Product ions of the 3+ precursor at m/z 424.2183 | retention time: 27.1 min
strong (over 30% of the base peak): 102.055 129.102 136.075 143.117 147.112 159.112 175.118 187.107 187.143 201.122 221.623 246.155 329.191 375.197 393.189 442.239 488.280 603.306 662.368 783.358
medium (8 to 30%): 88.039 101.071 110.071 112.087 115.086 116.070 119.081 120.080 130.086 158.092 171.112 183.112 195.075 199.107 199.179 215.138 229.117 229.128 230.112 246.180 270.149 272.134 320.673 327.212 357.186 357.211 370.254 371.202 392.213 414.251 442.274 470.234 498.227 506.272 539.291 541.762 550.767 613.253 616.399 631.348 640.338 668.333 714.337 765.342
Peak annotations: imm D = 88.039 | imm E = 102.055 | imm R-NH3 = 112.087 | a2 = 143.117 | y1-NH3 = 158.092 | b2 = 171.112 | y1 = 175.118 | int(DL-CO) = 201.122 | b4++ = 221.623 | int(DL) = 229.117 | y2-NH3 = 229.128 | y2 = 246.155 | b5++ = 270.149 | int(RD) = 272.134 | b3 = 327.212 | y3-H2O = 357.186 | int(VRD) = 371.202 | y3 = 375.197 | b4 = 442.239 | y4 = 488.280 | int(RDPE) = 498.227 | b5 = 539.291 | y9-H2O++ = 541.762 | y9++ = 550.767 | y5 = 603.306 | a6 = 640.338 | b6 = 668.333 | y6-H2O = 714.337 | b7-H2O = 765.342 | b7 = 783.358
Best candidate: AVRDPEDLEAR
Estimated probability: 99%
Other contenders: none close
Formula: C52H87N17O20 | Calculated mass: 1269.6313 Da | Mass error: +1.4 ppm | Intensity explained: 58% | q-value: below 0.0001 | Source protein: Hydroxyacid-oxoacid transhydrogenase, mitochondrial (ADHFE1, A0A671TVC4) | Position in protein: 329-339 | Species: Sparus aurata

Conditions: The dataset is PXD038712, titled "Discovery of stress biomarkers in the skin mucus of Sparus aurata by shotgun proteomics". Sample: Sparus aurata. Recorded for this sample: material: skin mucus; treatment: hypoxia. Peptides were generated by digestion with trypsin. MS/MS acquired on Q Exactive.